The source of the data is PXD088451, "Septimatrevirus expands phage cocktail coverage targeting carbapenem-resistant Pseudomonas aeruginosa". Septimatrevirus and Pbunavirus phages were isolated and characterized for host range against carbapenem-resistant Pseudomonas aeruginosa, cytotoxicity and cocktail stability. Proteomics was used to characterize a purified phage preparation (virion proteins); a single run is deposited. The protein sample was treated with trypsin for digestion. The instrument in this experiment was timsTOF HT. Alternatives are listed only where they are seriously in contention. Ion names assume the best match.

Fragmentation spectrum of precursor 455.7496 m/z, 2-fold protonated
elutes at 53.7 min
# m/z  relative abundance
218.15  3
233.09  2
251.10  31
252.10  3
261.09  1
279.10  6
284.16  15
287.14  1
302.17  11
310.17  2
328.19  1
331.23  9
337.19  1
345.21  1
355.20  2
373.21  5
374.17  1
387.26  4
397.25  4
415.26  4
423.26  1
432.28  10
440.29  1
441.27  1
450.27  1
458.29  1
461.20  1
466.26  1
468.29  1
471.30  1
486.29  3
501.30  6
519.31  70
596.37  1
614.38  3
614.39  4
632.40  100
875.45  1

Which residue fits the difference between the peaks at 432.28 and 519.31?
With a residue mass of 87.03, serine (S) matches the gap of 87.03.

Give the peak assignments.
{"y6": 632.40, "y5": 519.31, "a2": 251.10, "int LST-H2O": 284.16, "int LST": 302.17, "y4": 432.28, "y3": 331.23, "b2": 279.10, "y5-H2O": 501.30, "int STLA": 373.21, "y4-NH3": 415.26, "y6-H2O": 614.38, "y2": 218.15, "b2-H2O": 261.09, "b4-H2O": 461.20, "b3-H2O": 374.17}

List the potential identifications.
DYLSTLAK (confidence 99%)

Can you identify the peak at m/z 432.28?
The peak at m/z 432.28 comes from y4, that is, the last 4 residues (TLAK), charge 1+.

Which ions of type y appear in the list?
y2, y3, y4, y5 and y6.

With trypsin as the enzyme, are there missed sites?
No, none.

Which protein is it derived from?
Internal (Core) protein (A0A6M4B765, Pseudomonas phage), residues 213 to 220.